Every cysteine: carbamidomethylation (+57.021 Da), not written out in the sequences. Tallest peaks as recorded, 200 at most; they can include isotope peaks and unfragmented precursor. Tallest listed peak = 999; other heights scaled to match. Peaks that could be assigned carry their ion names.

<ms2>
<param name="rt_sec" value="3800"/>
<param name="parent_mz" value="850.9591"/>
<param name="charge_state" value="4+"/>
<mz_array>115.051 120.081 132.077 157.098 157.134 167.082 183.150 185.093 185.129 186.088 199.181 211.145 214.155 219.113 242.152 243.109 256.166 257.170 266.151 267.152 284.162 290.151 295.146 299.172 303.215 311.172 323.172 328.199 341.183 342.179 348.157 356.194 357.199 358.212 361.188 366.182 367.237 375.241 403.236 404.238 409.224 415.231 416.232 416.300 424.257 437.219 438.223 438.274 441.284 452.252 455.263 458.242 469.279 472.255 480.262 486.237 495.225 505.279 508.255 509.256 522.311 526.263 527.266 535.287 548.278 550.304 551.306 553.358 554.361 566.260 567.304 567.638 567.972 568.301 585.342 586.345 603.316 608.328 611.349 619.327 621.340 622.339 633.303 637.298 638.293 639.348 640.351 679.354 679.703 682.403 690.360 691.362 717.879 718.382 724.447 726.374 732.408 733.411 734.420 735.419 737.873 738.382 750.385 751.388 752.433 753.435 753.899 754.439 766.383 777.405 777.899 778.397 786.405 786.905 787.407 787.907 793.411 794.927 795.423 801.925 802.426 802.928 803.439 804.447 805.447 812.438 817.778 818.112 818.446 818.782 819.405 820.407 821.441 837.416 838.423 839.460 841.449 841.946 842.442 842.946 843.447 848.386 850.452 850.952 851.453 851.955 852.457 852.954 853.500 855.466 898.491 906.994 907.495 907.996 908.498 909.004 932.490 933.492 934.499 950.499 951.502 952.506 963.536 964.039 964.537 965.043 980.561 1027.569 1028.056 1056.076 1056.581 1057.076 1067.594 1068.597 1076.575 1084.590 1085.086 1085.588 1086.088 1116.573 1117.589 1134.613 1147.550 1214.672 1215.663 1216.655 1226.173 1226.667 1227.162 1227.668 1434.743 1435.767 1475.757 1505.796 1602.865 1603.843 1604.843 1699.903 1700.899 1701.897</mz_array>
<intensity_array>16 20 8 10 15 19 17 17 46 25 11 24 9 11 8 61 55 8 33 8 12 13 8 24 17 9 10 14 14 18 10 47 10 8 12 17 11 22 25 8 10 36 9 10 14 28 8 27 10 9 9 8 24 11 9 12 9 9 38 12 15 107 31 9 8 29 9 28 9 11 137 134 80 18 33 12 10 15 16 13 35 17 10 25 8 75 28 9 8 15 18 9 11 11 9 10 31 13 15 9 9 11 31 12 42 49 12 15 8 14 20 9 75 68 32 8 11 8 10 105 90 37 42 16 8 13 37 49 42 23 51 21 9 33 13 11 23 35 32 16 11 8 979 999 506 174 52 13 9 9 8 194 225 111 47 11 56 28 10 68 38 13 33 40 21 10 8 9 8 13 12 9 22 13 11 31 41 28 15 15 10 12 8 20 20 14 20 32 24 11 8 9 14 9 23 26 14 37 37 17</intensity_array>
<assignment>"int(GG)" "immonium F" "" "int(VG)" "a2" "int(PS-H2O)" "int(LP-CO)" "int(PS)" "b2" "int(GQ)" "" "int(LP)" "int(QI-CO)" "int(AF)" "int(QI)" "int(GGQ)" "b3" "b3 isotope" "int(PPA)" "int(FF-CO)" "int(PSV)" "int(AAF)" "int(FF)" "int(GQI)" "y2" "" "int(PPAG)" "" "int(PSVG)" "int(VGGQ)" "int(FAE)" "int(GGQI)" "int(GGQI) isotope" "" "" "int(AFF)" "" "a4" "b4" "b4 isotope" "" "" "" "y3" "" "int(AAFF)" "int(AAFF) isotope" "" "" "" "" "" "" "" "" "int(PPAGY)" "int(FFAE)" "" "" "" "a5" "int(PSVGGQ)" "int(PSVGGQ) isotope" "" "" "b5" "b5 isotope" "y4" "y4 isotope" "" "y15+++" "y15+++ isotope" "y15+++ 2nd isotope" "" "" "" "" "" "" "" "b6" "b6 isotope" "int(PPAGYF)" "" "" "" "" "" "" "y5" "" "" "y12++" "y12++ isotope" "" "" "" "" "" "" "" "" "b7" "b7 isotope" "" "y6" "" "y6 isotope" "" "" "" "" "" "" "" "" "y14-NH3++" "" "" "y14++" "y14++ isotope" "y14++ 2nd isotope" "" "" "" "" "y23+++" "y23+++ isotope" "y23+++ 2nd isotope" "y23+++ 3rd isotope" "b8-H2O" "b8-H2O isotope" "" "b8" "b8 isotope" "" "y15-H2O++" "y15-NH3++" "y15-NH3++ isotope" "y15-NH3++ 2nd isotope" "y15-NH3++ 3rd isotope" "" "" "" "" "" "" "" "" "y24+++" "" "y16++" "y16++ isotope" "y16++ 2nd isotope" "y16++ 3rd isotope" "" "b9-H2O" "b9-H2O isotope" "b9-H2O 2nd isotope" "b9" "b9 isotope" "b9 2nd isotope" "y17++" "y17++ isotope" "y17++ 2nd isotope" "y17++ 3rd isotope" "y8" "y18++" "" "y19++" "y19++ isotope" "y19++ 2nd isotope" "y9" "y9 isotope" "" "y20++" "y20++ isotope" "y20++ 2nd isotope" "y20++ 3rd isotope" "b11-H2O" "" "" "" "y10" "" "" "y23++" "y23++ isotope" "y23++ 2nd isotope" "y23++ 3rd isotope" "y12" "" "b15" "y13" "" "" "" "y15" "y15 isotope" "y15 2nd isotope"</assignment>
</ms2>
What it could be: {"IAAFFAESLPSVGGQIIPPAGYFSQVAEHIRK": "secure"}
Chemical formula: C159H242N40O43
Error: +2.7 ppm
Intensity explained: 46%
Taxon: Homo sapiens
Precursor neutral mass: 3399.807 Da
Order not shown by the fragments: I1-A2, P10-V12, G21-Y22, Q25-V26, R31-K32

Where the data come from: Sample source (organism): Homo sapiens. Peptides were produced with trypsin as the protease. Dissociation method: HCD.